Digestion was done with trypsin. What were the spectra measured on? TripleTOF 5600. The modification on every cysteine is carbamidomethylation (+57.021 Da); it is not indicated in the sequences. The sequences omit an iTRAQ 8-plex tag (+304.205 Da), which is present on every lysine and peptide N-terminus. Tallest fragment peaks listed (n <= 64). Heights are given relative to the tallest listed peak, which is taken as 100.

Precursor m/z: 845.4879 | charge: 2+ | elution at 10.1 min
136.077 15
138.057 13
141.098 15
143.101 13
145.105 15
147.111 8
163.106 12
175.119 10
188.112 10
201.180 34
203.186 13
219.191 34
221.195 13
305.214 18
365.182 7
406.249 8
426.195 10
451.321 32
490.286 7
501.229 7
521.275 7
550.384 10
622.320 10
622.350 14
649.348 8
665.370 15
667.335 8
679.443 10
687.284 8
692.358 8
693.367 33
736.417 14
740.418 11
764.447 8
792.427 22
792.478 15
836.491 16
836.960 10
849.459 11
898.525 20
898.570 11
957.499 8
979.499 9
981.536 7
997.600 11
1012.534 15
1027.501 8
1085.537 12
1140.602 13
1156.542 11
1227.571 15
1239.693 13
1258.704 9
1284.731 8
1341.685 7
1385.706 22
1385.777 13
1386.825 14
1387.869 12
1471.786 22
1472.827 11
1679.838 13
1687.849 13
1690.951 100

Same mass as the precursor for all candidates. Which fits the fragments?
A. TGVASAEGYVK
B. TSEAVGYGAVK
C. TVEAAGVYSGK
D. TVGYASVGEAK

B fits best.

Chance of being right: 99%
Assignments: y1 451.321 | y2 550.384 | y6 898.525 | y7 997.600 | y10 1284.731 | b4 693.367 | b5 792.427 | b6 849.459 | b7 1012.534 | b9 1140.602 | a5 764.447 | precursor-H2O²⁺ 836.491 | precursor-NH3²⁺ 836.960 | immonium Y 136.077 | whole tag 305.214